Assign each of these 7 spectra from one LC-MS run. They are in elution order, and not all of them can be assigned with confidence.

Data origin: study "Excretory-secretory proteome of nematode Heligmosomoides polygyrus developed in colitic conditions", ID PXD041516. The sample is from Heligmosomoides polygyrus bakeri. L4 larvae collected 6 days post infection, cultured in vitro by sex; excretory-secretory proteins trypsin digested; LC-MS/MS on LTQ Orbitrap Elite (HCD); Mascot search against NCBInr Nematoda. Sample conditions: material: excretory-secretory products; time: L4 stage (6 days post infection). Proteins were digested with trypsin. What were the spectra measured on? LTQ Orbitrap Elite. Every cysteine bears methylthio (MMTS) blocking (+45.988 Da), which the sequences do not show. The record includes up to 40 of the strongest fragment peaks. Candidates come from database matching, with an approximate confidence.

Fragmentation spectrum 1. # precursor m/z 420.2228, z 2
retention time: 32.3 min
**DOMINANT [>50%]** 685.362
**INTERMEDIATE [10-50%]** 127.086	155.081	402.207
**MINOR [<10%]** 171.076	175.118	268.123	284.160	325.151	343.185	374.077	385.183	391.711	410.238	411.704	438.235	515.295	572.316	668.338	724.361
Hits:
1. GPIFYSR - 0.45
Fragment annotation: 127.086 = a2, 155.081 = b2, 175.118 = y1, 343.185 = y5++, 391.711 = y6++, 411.704 = prec-NH3++, 668.338 = y5-NH3, 685.362 = y5

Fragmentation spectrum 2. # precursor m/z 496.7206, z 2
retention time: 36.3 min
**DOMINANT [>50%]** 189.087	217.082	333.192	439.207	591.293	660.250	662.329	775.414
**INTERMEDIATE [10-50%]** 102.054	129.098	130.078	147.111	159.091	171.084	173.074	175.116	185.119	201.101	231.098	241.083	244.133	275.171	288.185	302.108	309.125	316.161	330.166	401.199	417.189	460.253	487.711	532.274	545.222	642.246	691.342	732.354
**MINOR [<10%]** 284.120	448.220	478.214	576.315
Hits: unknown
Some peaks fit a peptide that may have been co-isolated: SELAMGQQK (2+, m/z 496.25): 217.082 = b2, 275.171 = y2, 330.166 = b3, 460.253 = y4, 591.293 = y5, 662.329 = y6, 775.414 = y7

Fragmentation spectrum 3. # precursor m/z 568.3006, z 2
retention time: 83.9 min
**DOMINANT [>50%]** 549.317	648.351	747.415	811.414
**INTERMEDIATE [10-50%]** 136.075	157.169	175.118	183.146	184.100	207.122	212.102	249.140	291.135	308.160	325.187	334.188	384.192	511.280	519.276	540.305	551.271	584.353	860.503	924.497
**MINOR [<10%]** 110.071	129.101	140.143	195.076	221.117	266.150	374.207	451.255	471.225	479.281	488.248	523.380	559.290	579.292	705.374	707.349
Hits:
1. NPLYVNLM[Oxidation]R - 0.90
Explained intensity: 55%
Fragment annotation: 136.075 = imm Y, 175.118 = y1, 195.076 = b2-NH3, 212.102 = b2, 308.160 = b3-NH3, 325.187 = b3, 374.207 = int(PLY), 471.225 = b4-NH3, 479.281 = y8-CH4SO++, 488.248 = b4, 511.280 = y8++, 559.290 = prec-H2O++, 584.353 = y5-CH4SO, 648.351 = y5, 747.415 = y6-CH4SO, 811.414 = y6, 860.503 = y7-CH4SO, 924.497 = y7

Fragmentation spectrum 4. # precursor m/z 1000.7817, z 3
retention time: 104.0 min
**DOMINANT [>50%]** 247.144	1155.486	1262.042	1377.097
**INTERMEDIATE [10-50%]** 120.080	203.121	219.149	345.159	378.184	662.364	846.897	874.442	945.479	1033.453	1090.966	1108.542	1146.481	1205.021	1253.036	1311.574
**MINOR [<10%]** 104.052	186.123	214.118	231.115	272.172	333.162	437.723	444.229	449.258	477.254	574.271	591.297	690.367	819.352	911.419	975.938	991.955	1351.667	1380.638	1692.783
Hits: no reliable match
Some peaks fit a peptide that may have been co-isolated: FVMVNVEDDEEPEDDKYAPDGGYIPR (3+, m/z 1000.45): 247.144 = b2, 272.172 = y2, 378.184 = b3, 477.254 = b4, 591.297 = b5, 662.364 = y6, 690.367 = b6, 874.442 = y8, 945.479 = y9, 1108.542 = y10, 1351.667 = y12, 1692.783 = y15

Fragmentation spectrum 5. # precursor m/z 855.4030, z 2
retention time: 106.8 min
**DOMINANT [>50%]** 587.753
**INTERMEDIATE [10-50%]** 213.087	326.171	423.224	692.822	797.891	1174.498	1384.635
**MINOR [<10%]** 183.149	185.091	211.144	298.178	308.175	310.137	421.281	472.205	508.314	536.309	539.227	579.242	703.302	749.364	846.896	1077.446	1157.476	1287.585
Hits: unassigned

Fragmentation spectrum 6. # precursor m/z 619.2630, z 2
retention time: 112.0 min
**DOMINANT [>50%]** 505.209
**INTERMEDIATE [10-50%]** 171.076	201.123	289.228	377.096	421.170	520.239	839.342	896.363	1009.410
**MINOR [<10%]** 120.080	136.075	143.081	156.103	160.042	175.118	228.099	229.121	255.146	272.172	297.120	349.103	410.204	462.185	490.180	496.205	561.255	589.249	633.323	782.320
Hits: unassigned

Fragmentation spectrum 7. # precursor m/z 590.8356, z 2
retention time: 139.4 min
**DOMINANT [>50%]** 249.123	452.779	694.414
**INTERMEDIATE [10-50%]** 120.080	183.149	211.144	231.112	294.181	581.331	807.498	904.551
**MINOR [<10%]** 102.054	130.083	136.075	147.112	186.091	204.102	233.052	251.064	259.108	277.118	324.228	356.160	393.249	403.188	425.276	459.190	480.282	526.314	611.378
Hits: no confident match